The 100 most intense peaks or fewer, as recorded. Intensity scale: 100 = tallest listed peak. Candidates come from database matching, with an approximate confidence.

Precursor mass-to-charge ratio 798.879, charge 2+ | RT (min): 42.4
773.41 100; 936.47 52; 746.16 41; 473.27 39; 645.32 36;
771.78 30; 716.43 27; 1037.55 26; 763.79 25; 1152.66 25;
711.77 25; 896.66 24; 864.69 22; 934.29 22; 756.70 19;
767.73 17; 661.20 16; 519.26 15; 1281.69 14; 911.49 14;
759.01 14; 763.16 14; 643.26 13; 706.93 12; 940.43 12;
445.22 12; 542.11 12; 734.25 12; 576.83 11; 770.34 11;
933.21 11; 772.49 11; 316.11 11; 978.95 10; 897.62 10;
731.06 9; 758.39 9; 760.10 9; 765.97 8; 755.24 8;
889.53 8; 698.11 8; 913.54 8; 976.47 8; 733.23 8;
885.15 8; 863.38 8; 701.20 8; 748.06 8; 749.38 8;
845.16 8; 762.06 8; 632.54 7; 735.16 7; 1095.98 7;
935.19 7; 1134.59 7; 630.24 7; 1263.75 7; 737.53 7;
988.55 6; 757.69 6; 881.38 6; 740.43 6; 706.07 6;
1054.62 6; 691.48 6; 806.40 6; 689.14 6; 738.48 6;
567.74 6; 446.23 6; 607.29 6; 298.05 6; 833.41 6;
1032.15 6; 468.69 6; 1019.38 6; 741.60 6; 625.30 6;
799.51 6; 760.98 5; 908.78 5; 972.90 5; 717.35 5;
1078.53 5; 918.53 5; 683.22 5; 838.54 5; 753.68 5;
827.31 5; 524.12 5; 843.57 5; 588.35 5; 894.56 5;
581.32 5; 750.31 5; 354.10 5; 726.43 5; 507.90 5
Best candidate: [+27.9949]-SSLEDTYGAGDGLKR
How sure: 0.60
Other candidates: S[+27.9949]SLEDTYGAGDGLKR (prob. 0.10); SS[+27.9949]LEDTYGAGDGLKR (prob. 0.10); something else (prob. 0.20)
Too few site-determining ions to place the modification firmly.
Precursor neutral mass: 1595.743 Da
Fragment matches (best match):
| m/z | ion |
|---|---|
| 773.41 | y8+ |
| 936.47 | y9+ |
| 473.27 | y4+ |
| 645.32 | y6+ |
| 716.43 | y7+ |
| 1037.55 | y10+ |
| 1152.66 | y11+ |
| 711.77 | b14++ |
| 934.29 | b9-H2O+ |
| 661.20 | b6+ |
| 519.26 | y10++ |
| 1281.69 | y12+ |
| 643.26 | b6-H2O+ |
| 445.22 | b4+ |
| 542.11 | b5-H2O+ |
| 576.83 | y11++ |
| 316.11 | b3+ |
| 698.11 | y13++ |
| 863.38 | b8-H2O+ |
| 935.19 | b9-H2O+ isotope |
| 1134.59 | y11-H2O+ |
| 881.38 | b8+ |
| 806.40 | b7-H2O+ |
| 298.05 | b3-H2O+ |
| 468.69 | y9++ |
| 717.35 | y7+ isotope |
| 918.53 | y9-H2O+ |
| 588.35 | y5+ |

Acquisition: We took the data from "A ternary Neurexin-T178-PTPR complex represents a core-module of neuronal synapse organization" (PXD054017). The study covers Mus musculus and Rattus norvegicus. Conditions of this sample: material: brain membrane fraction; treatment: affinity purification with anti-RTN4R; method: Orbitrap Elite, CID top10. Protease used: trypsin. MS2 resolution: low (0.5 m/z tolerance).